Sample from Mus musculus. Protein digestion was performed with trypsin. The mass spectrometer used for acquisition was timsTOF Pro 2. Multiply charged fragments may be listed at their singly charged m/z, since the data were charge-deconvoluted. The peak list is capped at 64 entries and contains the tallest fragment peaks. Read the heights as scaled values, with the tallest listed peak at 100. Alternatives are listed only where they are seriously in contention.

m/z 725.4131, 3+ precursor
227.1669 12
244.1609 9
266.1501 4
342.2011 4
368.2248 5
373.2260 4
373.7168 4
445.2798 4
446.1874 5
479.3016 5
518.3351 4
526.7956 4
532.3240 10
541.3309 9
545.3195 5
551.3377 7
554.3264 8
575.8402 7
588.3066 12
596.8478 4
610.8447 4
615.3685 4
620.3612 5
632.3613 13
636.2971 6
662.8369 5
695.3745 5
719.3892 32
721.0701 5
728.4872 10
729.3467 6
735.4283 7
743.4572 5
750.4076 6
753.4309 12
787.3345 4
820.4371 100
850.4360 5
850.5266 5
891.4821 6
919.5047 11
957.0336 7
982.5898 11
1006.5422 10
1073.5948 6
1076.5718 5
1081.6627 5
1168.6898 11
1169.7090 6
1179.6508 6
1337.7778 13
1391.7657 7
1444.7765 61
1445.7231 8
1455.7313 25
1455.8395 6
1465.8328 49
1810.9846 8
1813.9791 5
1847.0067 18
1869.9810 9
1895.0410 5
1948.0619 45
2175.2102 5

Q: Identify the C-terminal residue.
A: Lysine (K)

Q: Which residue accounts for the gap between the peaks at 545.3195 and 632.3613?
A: With a residue mass of 87.0320, serine (S) matches the gap of 87.0418.

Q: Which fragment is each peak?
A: {"820.44": "y8", "1948.06": "y20", "719.39": "y7", "1847.01": "y19", "632.36": "y6", "1337.78": "b14-NH3", "588.31": "y12-NH3++", "982.59": "b10", "1168.69": "b12", "919.50": "y9", "1006.54": "y10", "532.32": "b11-H2O++", "244.16": "y2", "541.33": "b11++", "575.84": "b12-H2O++", "957.03": "b20-H2O++", "1455.84": "b15", "1081.66": "b11", "743.46": "b7", "545.32": "y5", "368.22": "int KPAA", "615.37": "b6"}

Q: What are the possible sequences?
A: LLTSSLKPAAVSSVTSSTSLPK, probability 0.99

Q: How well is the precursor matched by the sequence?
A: Computed m/z 725.4141, giving -1.4 ppm error.

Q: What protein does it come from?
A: Ubinuclein-1 (Ubn1, Q4G0F8), residues 988 to 1009.

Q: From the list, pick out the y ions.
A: y2, y5, y6, y7, y8, y9, y10, y19 and y20.

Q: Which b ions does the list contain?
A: b6, b7, b10, b11, b12 and b15.